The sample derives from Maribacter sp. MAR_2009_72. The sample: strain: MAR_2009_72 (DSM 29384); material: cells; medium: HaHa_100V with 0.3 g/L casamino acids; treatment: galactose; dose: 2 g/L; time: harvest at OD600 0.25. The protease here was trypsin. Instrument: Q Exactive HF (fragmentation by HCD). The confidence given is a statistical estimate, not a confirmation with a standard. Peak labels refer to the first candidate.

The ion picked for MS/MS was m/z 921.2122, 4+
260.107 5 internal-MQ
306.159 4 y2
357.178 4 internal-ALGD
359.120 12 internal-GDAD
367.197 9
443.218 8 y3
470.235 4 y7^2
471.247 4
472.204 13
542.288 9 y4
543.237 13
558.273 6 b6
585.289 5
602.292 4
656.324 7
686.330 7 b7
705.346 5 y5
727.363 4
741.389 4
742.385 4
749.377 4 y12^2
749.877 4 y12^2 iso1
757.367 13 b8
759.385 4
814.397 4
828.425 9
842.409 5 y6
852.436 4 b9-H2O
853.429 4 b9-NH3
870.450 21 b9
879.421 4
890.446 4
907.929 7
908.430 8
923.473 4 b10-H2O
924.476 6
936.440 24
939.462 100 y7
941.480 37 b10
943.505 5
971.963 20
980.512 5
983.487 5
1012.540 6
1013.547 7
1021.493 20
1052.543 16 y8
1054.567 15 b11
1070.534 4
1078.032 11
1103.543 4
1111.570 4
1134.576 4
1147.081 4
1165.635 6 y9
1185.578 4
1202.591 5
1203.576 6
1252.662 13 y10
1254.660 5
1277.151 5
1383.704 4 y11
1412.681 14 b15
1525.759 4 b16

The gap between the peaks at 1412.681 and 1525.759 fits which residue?
They sit 113.078 apart, and that matches leucine or isoleucine (L/I) (residue mass 113.084).

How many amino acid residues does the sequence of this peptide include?
The peptide is 35 residues long.

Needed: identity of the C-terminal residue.
Arginine (R).

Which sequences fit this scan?
AVMQGAQAIALGDADIVVAGGM[Oxidation]ENMSLIPHYVHMR - 0.90